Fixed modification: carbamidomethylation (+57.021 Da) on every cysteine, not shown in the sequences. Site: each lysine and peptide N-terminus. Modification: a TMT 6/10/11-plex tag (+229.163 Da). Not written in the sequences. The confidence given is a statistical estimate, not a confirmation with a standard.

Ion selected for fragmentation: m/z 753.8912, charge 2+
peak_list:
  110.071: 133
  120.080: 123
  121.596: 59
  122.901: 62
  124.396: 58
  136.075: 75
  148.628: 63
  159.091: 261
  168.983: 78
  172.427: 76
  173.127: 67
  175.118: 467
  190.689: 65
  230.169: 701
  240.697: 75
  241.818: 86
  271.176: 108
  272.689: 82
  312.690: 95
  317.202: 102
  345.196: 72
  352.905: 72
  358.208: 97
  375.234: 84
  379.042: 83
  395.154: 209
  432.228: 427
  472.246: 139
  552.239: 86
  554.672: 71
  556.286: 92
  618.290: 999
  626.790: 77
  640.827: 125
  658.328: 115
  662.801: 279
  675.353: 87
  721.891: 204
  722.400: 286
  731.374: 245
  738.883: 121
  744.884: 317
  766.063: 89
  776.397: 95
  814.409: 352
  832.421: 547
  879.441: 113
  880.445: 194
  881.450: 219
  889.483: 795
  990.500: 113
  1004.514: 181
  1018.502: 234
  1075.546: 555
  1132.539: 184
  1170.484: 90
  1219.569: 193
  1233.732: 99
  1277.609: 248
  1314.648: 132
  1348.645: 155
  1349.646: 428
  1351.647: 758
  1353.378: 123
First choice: SDADITWNSLR [0.99]
Elemental formula: C62[13C]4H104N17[15N]O22
Monoisotopic mass: 1505.7677 Da
Precursor error: +0.1 ppm
Organism: Felis catus
Neutral mass: 1505.768 Da
Fragment matches:
m/z 175.118: y1
m/z 375.234: y3
m/z 675.353: y5
m/z 776.397: y6
m/z 889.483: y7
m/z 1004.514: y8
m/z 1075.546: y9
m/z 317.202: b1
m/z 432.228: b2
m/z 618.290: b4
m/z 731.374: b5
m/z 832.421: b6
m/z 1018.502: b7
m/z 1132.539: b8
m/z 1219.569: b9
m/z 271.176: y2-NH3
m/z 358.208: y3-NH3
m/z 472.246: y4-NH3
m/z 658.328: y5-NH3
m/z 814.409: b6-H2O
m/z 1314.648: b10-H2O
m/z 990.500: a7
m/z 744.884: prec-H2O^2+
m/z 159.091: immonium W
m/z 230.169: tag ion

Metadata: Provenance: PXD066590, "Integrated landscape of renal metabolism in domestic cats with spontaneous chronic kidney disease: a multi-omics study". The biological source of the sample is Felis catus. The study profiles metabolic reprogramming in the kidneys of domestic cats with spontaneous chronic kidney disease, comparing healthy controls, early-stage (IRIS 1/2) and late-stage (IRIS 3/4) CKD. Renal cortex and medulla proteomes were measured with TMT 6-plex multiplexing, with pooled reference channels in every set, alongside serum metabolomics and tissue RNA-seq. Sample details: material: kidney cortex. Enzyme used for proteolysis: trypsin. Note that the instrument was Orbitrap Fusion Lumos.